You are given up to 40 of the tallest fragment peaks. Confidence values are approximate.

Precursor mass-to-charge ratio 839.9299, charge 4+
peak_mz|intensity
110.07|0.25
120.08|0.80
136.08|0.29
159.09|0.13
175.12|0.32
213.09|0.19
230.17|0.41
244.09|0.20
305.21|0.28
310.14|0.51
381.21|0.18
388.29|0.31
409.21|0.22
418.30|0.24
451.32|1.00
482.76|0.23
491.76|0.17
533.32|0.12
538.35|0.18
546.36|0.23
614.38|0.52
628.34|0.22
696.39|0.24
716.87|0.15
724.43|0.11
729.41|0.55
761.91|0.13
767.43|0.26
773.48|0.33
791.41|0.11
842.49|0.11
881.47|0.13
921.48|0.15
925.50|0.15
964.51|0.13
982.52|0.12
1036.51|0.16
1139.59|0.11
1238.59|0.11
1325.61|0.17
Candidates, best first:
1. FSK[+304.2071]EEVDQMFAAFPPDVTGNLDYK[+304.2071] - 0.90
Mods: a TMTpro tag on K3 and a TMTpro tag on K24
Formula: C141[13C]14H232N30[15N]4O46S
Monoisotopic mass: 3355.6932 Da
Backbone bonds with an ion: 7 of 23
Source protein: Myosin regulatory light chain 2, ventricular/cardiac muscle isoform (MYL2, P10916)
Location: 130-153
Neutral mass: 3355.690 Da
Residues the ladder does not order: F1-E5, V6-D7, Q8-F13, P14-N20
What each peak is:
y1: 451.32
immonium F: 120.08
y3: 729.41
y2: 614.38
PPD internal: 310.14
immonium Y: 136.08
whole tag: 305.21
PPDV internal: 409.21
b5: 925.50
y11²⁺: 761.91
y4: 842.49
b7: 1139.59

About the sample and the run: The sample material stems from Homo sapiens. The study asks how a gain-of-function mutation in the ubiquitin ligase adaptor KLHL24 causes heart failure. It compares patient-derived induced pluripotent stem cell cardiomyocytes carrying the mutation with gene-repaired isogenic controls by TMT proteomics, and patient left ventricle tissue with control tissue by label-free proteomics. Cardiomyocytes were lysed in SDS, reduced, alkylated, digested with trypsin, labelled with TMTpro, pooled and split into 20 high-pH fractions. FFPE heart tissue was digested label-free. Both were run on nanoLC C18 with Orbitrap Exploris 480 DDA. The enzyme used for digestion was trypsin. For these measurements the instrument was Orbitrap Exploris 480 and fragmentation was done by HCD.